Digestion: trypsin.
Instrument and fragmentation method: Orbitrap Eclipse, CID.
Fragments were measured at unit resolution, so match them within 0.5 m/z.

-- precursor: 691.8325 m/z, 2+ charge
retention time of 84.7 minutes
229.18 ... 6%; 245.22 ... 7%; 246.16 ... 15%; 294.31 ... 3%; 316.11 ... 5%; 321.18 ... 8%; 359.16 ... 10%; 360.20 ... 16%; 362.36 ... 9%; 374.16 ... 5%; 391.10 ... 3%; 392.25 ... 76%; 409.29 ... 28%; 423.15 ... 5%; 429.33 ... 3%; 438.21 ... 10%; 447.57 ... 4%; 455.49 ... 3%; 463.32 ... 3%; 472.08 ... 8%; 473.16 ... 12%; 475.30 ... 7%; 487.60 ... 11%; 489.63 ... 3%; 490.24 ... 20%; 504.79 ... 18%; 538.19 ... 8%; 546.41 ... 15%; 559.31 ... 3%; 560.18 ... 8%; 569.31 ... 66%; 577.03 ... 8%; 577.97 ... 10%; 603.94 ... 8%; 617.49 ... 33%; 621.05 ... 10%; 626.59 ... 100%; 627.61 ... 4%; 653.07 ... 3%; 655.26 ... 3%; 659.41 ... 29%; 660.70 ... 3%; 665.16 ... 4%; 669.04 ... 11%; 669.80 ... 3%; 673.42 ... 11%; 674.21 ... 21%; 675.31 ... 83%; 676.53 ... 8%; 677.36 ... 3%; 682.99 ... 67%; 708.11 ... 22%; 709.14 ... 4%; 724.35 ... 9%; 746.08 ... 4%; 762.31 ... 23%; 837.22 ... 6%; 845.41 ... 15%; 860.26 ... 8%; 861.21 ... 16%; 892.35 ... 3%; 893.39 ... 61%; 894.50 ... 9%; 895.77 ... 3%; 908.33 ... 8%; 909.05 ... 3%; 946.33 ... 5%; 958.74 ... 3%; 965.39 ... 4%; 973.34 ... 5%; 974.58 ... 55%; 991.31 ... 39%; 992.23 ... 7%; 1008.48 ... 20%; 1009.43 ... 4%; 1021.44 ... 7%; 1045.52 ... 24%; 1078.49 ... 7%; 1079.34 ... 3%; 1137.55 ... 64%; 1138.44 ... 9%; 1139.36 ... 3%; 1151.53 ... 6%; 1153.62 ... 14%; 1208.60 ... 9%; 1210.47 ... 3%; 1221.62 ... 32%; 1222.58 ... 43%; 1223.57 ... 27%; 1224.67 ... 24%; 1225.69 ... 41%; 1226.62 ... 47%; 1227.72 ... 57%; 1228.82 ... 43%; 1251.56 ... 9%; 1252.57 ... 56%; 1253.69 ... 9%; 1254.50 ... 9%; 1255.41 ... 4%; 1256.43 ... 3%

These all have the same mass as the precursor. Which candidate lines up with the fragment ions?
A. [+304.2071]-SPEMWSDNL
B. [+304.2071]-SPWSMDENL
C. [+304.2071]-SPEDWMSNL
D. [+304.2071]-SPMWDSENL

Answer: B
b and y ions that find a matching peak: 7 for A, 13 for B, 7 for C and 9 for D.

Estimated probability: 0.99
Peak identities: 246.16 y2+, 392.25 b1+, 473.16 y4-NH3+, 490.24 y4+, 621.05 y5+, 675.31 b3+, 682.99 prec-H2O++, 708.11 y6+, 709.14 y6+ iso1, 762.31 b4+, 893.39 b5+, 973.34 y8-H2O+, 991.31 y8+, 992.23 y8+ iso1, 1008.48 b6+, 1009.43 b6+ iso1, 1137.55 b7+, 1138.44 b7+ iso1, 1251.56 b8+